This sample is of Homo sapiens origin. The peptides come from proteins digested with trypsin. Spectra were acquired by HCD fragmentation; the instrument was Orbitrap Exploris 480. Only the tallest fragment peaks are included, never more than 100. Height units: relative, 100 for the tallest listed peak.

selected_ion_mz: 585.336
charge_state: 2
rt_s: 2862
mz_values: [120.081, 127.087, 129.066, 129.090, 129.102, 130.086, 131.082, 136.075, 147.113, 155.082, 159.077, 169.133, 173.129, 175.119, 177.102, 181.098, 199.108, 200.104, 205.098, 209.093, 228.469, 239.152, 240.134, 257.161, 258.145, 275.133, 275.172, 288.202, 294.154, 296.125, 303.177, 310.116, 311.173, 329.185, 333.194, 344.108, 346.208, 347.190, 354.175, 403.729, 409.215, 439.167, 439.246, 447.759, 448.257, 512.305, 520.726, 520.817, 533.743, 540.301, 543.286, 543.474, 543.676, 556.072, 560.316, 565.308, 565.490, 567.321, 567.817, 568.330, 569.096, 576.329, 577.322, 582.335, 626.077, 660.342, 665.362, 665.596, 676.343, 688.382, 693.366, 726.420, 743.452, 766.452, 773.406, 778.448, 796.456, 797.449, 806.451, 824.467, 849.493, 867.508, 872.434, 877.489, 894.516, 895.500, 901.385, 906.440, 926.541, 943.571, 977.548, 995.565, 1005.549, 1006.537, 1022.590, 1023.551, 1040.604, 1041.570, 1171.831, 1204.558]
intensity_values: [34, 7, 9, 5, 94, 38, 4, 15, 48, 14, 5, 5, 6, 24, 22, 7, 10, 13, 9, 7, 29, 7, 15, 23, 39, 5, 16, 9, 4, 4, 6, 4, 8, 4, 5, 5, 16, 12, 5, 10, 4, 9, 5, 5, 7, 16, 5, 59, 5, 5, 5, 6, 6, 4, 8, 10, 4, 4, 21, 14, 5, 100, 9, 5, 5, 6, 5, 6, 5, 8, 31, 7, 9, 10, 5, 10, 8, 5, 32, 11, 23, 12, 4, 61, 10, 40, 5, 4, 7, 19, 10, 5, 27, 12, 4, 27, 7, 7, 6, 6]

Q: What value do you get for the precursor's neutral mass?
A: It comes to 1168.657 Da, via (m/z − 1.00728) × 2.

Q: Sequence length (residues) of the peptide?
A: 10 residues long.

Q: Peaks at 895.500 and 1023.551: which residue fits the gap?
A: The observed gap, 128.051, agrees with the residue mass of glutamine (Q), 128.059.

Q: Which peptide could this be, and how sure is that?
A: EPSLRQLAQK
Match confidence: high, 99%

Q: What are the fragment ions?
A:
ion	m/z
prec-H2O^2	576.329
y1-H2O	129.102
b8-H2O	877.489
y9^2	520.817
y1	147.113
b8	895.500
y2-NH3	258.145
y1-NH3	130.086
b7-H2O	806.451
b6-H2O	693.366
b9	1023.551
b9-H2O	1005.549
y2-H2O	257.161
y8	943.571
y3	346.208
y2	275.172
y9-NH3^2	512.305
int. AQ	200.104
b9-NH3	1006.537
b6-H2O^2	347.190
a8	867.508
b7	824.467
b7-H2O^2	403.729
b5-H2O	565.308
a2	199.108
y6	743.452
y6-NH3	726.420
b2-H2O	209.093
b8^2	448.257
y8-NH3	926.541
y9	1040.604
a9	995.565
b8-H2O^2	439.246
int. PSLRQ	582.335
y3-NH3	329.185
b3-H2O	296.125
b4-H2O	409.215